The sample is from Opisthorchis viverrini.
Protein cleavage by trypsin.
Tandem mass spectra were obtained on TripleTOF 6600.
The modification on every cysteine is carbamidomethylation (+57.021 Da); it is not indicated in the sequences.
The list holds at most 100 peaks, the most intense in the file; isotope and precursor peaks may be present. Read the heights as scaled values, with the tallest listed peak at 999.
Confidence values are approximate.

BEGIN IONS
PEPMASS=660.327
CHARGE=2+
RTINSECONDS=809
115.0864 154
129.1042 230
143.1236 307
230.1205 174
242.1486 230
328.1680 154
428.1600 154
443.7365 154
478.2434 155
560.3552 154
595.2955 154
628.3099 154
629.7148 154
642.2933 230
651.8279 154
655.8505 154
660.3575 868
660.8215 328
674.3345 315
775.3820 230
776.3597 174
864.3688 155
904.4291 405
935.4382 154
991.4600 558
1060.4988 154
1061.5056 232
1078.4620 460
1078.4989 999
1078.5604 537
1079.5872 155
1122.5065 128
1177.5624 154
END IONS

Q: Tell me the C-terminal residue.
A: That is lysine (K).

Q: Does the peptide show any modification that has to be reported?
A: No modifications to list.

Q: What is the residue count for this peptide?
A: It contains 13 residues.

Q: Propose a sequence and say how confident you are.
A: {"AAVSSETNNADLK": "99%"}

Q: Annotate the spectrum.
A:
- 1078.50: y10
- 991.46: y9
- 904.43: y8
- 674.33: y6
- 129.10: y1-H2O
- 242.15: b3
- 775.38: y7
- 115.09: a2
- 1060.50: y10-H2O
- 1177.56: y11

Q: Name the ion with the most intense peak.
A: For m/z 1078.4989, the assignment is y10: the last 10 residues (SSETNNADLK), charge 1+.

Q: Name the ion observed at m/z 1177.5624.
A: The signal at m/z 1177.5624 corresponds to y11, namely the last 11 residues (VSSETNNADLK), charge 1+.